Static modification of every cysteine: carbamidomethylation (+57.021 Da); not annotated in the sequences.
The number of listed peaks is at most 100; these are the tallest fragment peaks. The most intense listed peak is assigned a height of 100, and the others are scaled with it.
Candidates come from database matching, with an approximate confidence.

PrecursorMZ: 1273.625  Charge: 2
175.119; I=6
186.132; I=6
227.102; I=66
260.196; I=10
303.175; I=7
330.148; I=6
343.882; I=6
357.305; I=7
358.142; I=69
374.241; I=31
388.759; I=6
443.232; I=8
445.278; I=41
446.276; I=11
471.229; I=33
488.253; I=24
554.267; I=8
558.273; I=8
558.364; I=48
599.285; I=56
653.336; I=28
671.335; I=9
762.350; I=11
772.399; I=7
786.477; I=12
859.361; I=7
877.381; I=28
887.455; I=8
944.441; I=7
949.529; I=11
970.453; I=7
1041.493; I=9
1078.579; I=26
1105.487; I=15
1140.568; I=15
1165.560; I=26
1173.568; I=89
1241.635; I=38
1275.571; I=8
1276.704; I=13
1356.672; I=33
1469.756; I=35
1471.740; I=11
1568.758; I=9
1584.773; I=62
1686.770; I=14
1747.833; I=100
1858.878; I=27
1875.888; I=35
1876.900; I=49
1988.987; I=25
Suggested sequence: TVPEMLQYDLDYEYEVIANLK
Assignment confidence: near certain, 99%
Lower-ranked matches: none
Calculated monoisotopic mass: 2545.2298 Da
Share of listed intensity explained: 77%
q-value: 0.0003
Protein's organism: Synechocystis sp.
Observed mass: 2545.235 Da
Peak annotations: y(2) +LK = 260.196; y(3) +N = 374.241; y(4) +A = 445.278; y(5) +I = 558.364; y(7) +EV = 786.477; y(8) +Y = 949.529; y(9) +E = 1078.579; y(10) +Y = 1241.635; y(11) +D = 1356.672; y(12) +L = 1469.756; y(13) +D = 1584.773; y(14) +Y = 1747.833; y(15) +Q = 1875.888; y(16) +L = 1988.987; y(19)++ +PEM = 1173.568; b(6) = 671.335; y(15)-NH3 = 1858.878; b(6)-H2O = 653.336; b(8)-H2O = 944.441; int. PE = 227.102; int. PEM = 358.142; int. PEML = 471.229; int. PEMLQ = 599.285; int. PEMLQY = 762.350; y(15) isotope = 1876.900

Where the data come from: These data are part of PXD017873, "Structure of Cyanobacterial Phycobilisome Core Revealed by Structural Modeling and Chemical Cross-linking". Organism of origin: Synechocystis sp. PCC 6803 substr. GT-S. Recorded for this sample: treatment: BS3 chemical cross-linking. Digestion was done with trypsin. The data come from Q Exactive HF.